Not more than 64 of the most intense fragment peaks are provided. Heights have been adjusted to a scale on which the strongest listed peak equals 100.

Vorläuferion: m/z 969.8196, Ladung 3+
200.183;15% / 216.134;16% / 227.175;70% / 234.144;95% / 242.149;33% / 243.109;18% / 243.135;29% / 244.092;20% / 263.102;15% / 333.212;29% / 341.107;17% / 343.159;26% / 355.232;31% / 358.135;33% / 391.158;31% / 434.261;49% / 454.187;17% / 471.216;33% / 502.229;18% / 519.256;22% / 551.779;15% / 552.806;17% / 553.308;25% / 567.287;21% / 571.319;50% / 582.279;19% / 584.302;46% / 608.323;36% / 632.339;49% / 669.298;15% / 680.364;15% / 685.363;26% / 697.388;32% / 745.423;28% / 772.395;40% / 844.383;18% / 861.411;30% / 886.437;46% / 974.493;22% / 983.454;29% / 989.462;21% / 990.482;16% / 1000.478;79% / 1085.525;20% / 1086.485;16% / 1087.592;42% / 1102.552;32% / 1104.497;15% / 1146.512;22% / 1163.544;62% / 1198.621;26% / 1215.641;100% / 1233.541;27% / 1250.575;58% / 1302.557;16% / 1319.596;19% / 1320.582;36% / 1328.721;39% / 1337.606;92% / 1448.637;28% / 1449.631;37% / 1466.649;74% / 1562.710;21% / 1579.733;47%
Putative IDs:
* ILQNDLKFDQILESSYNNSNHTVSK (prob. 0.99)
Matched intensity: 77%
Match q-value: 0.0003
Identified fragments: [(216.134, "y2-H2O"), (227.175, "b2"), (234.144, "y2"), (242.149, "int LQ"), (243.109, "int QN"), (243.135, "int LE"), (244.092, "int DQ"), (263.102, "int FD"), (333.212, "y3"), (343.159, "int NDL"), (355.232, "b3"), (358.135, "int QND"), (391.158, "int FDQ"), (434.261, "y4"), (471.216, "int LQND"), (519.256, "int KFDQ"), (553.308, "y5-H2O"), (571.319, "y5"), (582.279, "y10++"), (584.302, "b5"), (608.323, "b10++"), (680.364, "b6-NH3"), (685.363, "y6"), (697.388, "b6"), (772.395, "y7"), (886.437, "y8"), (983.454, "y9-NH3"), (1000.478, "y9"), (1146.512, "y10-NH3"), (1163.544, "y10"), (1215.641, "b10"), (1233.541, "y11-NH3"), (1250.575, "y11"), (1319.596, "y12-H2O"), (1320.582, "y12-NH3"), (1328.721, "b11"), (1337.606, "y12"), (1448.637, "y13-H2O"), (1449.631, "y13-NH3"), (1466.649, "y13"), (1562.710, "y14-NH3"), (1579.733, "y14")]

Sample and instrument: The biological source of the sample is Saccharomyces cerevisiae. Recorded for this sample: material: purified Dot1p protein (gel band). Proteolysis: trypsin. The mass spectrometer was Q Exactive HF.